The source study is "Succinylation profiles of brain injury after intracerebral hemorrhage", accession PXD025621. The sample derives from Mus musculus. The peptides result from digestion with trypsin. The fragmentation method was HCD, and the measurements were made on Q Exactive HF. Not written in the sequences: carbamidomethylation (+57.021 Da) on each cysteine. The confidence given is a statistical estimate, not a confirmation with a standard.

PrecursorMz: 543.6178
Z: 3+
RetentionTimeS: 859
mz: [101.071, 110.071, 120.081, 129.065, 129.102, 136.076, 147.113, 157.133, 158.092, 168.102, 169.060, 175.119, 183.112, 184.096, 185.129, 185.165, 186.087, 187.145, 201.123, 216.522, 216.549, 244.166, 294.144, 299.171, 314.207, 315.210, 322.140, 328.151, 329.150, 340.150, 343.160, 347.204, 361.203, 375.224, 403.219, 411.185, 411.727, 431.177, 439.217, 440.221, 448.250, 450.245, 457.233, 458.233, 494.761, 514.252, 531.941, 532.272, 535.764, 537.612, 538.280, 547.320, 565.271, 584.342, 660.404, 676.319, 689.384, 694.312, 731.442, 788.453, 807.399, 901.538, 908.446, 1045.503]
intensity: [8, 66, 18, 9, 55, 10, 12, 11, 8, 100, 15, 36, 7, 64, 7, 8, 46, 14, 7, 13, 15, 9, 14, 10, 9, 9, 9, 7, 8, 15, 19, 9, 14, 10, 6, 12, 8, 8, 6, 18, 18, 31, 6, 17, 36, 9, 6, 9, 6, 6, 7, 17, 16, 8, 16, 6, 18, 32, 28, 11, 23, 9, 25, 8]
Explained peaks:
* 175.119 = y1 +R
* 450.245 = y3 +FQ
* 565.271 = y4 +D
* 694.312 = y5 +E
* 807.399 = y6 +L
* 908.446 = y7 +T
* 1045.503 = y8 +H
* 343.160 = b2 +K[Succinyl]N
* 584.342 = b4 +KI
* 361.203 = b5^2 +H
* 411.727 = b6^2 +T
* 158.092 = y1-NH3
* 514.252 = y8-H2O^2
* 201.123 = a1
* 537.612 = p-H2O^3
* 101.071 = Q immonium
* 110.071 = H immonium
* 120.081 = F immonium
Top candidate: K[Succinyl]NKIHTLEDFQR
Chance of being right: 70%
Close rivals: KNK[Succinyl]IHTLEDFQR, 30%
These differ only in where the modification sits.
Species: Mus musculus